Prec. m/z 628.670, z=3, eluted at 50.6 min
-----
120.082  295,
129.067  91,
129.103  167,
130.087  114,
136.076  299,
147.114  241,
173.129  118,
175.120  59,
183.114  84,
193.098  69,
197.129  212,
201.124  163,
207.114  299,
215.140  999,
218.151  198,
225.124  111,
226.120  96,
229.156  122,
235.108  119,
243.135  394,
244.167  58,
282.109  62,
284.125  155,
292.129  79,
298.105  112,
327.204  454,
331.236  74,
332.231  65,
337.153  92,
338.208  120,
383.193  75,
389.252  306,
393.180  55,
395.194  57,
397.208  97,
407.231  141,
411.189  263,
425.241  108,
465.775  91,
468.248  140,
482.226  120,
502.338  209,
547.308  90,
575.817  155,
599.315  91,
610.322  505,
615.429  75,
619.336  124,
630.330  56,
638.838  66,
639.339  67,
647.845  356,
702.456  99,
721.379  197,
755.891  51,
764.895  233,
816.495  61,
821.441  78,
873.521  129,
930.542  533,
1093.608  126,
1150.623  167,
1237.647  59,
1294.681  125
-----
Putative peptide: EIISFGSGYGGNSLLGK[Carbamidomethyl]K (confidence 90%)
Modified residues: carbamidomethylation on K17; Molecular formula: C84H134N22O27; Intensity explained: 72%; Backbone bonds with an ion: 16 of 17; Residues whose order the peaks leave open: E1-I2
Labelled peaks:
120.082	Imm-F
129.103	y1-H2O
130.087	y1-NH3
136.076	Imm-Y
147.114	y1
173.129	int IS-CO
183.114	int IS-H2O
201.124	int IS
207.114	int SF-CO
215.140	a2
225.124	b2-H2O
235.108	int SF
243.135	b2
292.129	int SFG
332.231	y2
338.208	b3-H2O
389.252	y3
425.241	b4-H2O
465.775	y9++
502.338	y4
547.308	y10++
575.817	y11++
610.322	y12-H2O++
615.429	y5
619.336	y12++
638.838	y13-H2O++
639.339	y13-H2O++ iso1
647.845	y13++
702.456	y6
721.379	y14++
755.891	y15-H2O++
764.895	y15++
816.495	y7
821.441	y16++
873.521	y8
930.542	y9
1093.608	y10
1150.623	y11
1237.647	y12
1294.681	y13

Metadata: Origin (species): Homo sapiens. Proteolysis was carried out with trypsin. The instrument in this experiment was Q Exactive; ions were fragmented by HCD.